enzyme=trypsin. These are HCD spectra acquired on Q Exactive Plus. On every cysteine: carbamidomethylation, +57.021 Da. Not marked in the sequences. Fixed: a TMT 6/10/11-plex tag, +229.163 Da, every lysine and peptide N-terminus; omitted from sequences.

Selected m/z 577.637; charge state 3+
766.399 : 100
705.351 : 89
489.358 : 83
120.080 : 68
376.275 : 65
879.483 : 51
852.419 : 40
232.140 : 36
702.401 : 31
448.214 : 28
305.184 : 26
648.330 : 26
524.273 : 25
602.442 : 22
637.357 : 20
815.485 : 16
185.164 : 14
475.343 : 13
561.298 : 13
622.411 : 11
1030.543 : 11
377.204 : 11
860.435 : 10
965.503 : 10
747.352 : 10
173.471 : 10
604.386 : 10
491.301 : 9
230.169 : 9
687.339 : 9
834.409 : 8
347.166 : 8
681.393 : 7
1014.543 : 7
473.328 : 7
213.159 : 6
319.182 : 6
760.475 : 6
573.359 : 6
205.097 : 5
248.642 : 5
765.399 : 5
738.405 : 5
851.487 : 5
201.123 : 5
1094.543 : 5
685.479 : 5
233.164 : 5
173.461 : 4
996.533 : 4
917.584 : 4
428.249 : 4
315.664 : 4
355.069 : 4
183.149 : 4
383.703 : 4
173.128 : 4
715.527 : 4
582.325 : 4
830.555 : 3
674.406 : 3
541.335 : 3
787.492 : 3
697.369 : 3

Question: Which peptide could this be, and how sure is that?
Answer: M[Oxidation]FIELFGSLTDGR - 99%

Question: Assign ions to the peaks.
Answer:
mz,ion
120.080,imm. F
173.128,int. SL-CO
201.123,int. SL
205.097,int. FG
230.169,tag ion
232.140,y2+
315.664,y6-H2O++
347.166,y3+
377.204,b1+
448.214,y4+
524.273,b2+
561.298,y5+
573.359,b3-CH4SO+
637.357,b3+
648.330,y6+
687.339,y7-H2O+
702.401,b4-CH4SO+
705.351,y7+
738.405,a4+
766.399,b4+
815.485,b5-CH4SO+
834.409,y8-H2O+
851.487,a5+
852.419,y8+
879.483,b5+
965.503,y9+
1094.543,y10+
Apparently also in the isolation window: ICEDILGVLDK [z=3] - y1+ 376.275, y2+ 491.301, y3+ 604.386, b4+ 747.352, y5+ 760.475, b5+ 860.435, b7+ 1030.543